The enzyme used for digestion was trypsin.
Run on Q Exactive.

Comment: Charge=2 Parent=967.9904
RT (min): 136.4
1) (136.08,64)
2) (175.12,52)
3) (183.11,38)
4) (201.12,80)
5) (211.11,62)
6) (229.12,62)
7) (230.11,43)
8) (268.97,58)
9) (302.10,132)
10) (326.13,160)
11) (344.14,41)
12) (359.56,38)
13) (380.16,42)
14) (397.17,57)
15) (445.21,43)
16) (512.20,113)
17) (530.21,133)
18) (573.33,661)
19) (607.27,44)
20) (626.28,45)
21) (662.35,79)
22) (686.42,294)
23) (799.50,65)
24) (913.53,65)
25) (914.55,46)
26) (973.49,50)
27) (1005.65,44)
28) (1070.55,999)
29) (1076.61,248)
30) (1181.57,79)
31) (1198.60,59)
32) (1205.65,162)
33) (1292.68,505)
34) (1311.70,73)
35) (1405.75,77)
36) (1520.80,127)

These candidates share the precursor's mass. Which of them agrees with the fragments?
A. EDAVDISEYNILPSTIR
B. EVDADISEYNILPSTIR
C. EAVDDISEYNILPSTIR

Answer: B
Matches (b and y ions) = 11 for A, 13 for B and 11 for C.

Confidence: 0.99
Peak labels: imm. Y (136.08); y1 (175.12); a2 (201.12); b2-H2O (211.11); b2 (229.12); internal-DAD (302.10); b3-H2O (326.13); b3 (344.14); b4-H2O (397.17); b5-H2O (512.20); b5 (530.21); y5 (573.33); y6 (686.42); y7 (799.50); y8 (913.53); y9 (1076.61); y10 (1205.65); y11 (1292.68); y12 (1405.75); y13 (1520.80)